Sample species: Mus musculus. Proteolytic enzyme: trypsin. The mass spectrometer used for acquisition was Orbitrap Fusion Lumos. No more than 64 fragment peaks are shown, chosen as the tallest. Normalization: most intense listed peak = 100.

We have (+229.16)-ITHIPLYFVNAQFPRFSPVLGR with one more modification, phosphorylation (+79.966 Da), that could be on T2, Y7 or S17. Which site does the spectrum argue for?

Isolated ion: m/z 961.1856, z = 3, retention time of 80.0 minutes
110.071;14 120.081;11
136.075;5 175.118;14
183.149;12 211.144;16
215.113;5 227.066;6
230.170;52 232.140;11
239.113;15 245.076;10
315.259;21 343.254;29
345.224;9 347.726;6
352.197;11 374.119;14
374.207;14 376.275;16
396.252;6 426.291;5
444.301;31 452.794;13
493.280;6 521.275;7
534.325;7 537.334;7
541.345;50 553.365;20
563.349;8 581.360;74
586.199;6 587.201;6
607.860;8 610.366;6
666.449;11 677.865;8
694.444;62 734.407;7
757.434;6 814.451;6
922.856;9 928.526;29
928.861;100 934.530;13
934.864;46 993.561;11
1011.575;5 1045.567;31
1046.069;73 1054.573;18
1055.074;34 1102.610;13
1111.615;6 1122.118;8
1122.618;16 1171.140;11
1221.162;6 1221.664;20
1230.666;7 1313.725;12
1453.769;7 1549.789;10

The site is S17, that is, (+229.16)-ITHIPLYFVNAQFPRFS(+79.97)PVLGR. On the basis of b(7)^2 at 534.325 and b(8)^2 at 607.860, the site that fits is S17, not Y7. The signal assigned to b(6)^2 at 452.794, b(3) at 581.360 and b(4) at 694.444 is compatible with S17 and not with T2.

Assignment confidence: 99%
What each peak is:
  110.07 imm H
  120.08 imm F
  136.08 imm Y
  175.12 y(1)
  183.15 internal IP-CO
  211.14 internal IP
  215.11 y(2)-NH3
  230.17 tag ion
  232.14 y(2)
  239.11 internal TH
  315.26 a(1)
  343.25 b(1)
  345.22 y(3)
  347.73 b(4)^2
  352.20 internal THI
  374.21 internal PLY
  396.25 b(5)^2
  426.29 b(2)-H2O
  444.30 b(2)
  452.79 b(6)^2
  521.28 internal PLYF
  534.33 b(7)^2
  541.35 y(5)
  553.37 a(3)
  563.35 b(3)-H2O
  581.36 b(3)
  607.86 b(8)^2
  610.37 y(6)-H3PO4
  666.45 a(4)
  694.44 b(4)
  757.43 y(7)-H3PO4
  928.53 p-H3PO4^3
  1045.57 y(18)-H3PO4^2
  1046.07 y(18)-H3PO4^2 iso1
  1122.12 b(17)-H3PO4^2
  1122.62 b(17)-H3PO4^2 iso1
  1221.16 y(21)-H3PO4^2